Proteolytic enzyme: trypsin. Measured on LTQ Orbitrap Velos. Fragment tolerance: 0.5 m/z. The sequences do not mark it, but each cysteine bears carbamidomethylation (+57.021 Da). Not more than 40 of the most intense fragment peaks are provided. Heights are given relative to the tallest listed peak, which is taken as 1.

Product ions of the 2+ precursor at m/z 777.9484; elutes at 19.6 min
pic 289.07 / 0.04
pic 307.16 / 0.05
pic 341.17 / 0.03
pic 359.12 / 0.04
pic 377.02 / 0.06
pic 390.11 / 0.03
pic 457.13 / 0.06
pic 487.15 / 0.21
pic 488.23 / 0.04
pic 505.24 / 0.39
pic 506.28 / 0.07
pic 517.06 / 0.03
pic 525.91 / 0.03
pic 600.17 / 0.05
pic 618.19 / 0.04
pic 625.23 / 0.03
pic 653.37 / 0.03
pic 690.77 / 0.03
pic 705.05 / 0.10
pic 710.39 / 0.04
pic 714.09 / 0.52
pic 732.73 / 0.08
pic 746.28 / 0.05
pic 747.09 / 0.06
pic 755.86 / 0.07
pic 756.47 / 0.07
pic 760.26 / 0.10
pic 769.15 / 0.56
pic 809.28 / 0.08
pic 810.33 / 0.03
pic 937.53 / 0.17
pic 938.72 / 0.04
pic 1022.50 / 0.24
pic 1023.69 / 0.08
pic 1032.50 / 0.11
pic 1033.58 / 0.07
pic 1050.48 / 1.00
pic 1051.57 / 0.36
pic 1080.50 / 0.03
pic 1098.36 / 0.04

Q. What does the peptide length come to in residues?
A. It has 14 residues.

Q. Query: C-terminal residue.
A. Lysine (K).

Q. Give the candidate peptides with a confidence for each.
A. TQARPVGVKIPTCK [very strong, 99%]

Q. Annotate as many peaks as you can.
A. {"b10+": 1050.48, "precursor-H2O++": 769.15, "y4+": 505.24, "b10+ isotope": 1051.57, "a10+": 1022.50, "y4-H2O+": 487.15, "b9+": 937.53, "b10-H2O+": 1032.50, "b13++": 705.05, "b8+": 809.28, "y4+ isotope": 506.28, "b4+": 457.13, "y5-H2O+": 600.17, "y2+": 307.16, "y6+": 746.28, "y5+": 618.19, "y2-H2O+": 289.07, "b7+": 710.39, "b9+ isotope": 938.72, "b6+": 653.37, "a6+": 625.23, "y10-H2O+": 1080.50, "y3-H2O+": 390.11, "b8+ isotope": 810.33}

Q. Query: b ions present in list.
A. b4, b6, b7, b8, b9, b10 and b13.